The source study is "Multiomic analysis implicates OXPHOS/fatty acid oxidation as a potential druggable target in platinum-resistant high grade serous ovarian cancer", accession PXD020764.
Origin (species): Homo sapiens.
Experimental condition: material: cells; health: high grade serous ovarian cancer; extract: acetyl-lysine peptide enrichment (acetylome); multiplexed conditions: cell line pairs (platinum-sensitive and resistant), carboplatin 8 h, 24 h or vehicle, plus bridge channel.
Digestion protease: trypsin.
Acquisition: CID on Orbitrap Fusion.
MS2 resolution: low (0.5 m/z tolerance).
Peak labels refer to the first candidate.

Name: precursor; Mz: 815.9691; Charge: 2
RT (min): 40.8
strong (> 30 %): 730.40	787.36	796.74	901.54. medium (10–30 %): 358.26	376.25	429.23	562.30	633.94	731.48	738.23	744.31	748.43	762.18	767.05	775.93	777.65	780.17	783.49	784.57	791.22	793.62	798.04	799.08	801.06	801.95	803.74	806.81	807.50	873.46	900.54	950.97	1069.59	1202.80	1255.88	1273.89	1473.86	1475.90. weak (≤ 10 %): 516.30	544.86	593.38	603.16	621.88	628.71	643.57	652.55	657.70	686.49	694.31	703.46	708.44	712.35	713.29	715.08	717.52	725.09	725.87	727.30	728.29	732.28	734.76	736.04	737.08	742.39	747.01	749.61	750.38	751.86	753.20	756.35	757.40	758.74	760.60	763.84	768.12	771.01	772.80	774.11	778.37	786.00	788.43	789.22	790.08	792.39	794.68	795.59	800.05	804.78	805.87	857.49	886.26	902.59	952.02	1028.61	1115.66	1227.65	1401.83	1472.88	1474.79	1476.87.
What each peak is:
358.26  b1
376.25  y1
429.23  b2
516.30  b3
562.30  y2
603.16  b4
703.46  a5
730.40  y4
806.81  prec-H2O++
900.54  y5
901.54  b6
902.59  b6 M+1
1028.61  y6
1069.59  b8
1115.66  y7
1202.80  y8
1227.65  a9
1273.89  y9
Sequence: (+229.16)-QASSQK(+42.01)PAWK(+229.16), 0.99
Molecular formula: C68[13C]8H121N17[15N]2O20
Bond coverage: 8 of 9
Protein match: Integrin-linked kinase-associated serine/threonine phosphatase 2C (ILKAP, Q9H0C8)
Species: Homo sapiens
Observed mass: 1629.924 Da
Order not shown by the fragments: P7-A8